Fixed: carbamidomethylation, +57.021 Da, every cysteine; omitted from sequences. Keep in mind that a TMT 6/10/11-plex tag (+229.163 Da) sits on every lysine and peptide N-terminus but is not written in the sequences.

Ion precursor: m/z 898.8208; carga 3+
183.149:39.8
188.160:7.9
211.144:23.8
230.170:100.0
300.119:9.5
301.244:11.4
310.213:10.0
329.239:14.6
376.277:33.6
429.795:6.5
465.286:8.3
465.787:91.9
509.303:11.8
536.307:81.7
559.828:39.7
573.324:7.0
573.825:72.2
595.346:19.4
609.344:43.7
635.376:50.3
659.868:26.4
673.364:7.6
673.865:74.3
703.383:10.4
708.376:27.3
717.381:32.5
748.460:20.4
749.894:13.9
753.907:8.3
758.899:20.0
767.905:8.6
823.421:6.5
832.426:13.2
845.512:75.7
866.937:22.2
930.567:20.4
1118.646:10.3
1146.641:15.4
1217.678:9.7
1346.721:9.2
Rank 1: VKEDSEAESTESVPLVCK [secure, 99%]
Calculated monoisotopic mass: 2693.4402 Da; Precursor error: +0.1 ppm; Share of listed intensity explained: 85%; Bond coverage: 14 of 17; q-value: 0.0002; Protein match: Metabotropic glycine receptor (Gpr158, D4A6L0); Position in protein: 861-878; Neutral mass: 2693.441 Da; Stretches of unproven order: K2-D4, S12-V13
Labelled peaks: 376.277 (y1) | 536.307 (y2) | 635.376 (y3) | 748.460 (y4) | 845.512 (y5) | 329.239 (b1) | 930.567 (b4) | 465.787 (b4^2) | 509.303 (b5^2) | 1146.641 (b6) | 573.825 (b6^2) | 1217.678 (b7) | 609.344 (b7^2) | 1346.721 (b8) | 673.865 (b8^2) | 717.381 (b9^2) | 767.905 (b10^2) | 832.426 (b11^2) | 708.376 (b9-H2O^2) | 758.899 (b10-H2O^2) | 823.421 (b11-H2O^2) | 866.937 (b12-H2O^2) | 301.244 (a1) | 1118.646 (a6) | 183.149 (internal-PL-CO) | 211.144 (internal-PL) | 310.213 (internal-VPL) | 230.170 (tag ion)

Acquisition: Sample organism: Rattus norvegicus. The proteins were cleaved with trypsin. Acquisition details: instrument Orbitrap Fusion, fragmentation HCD.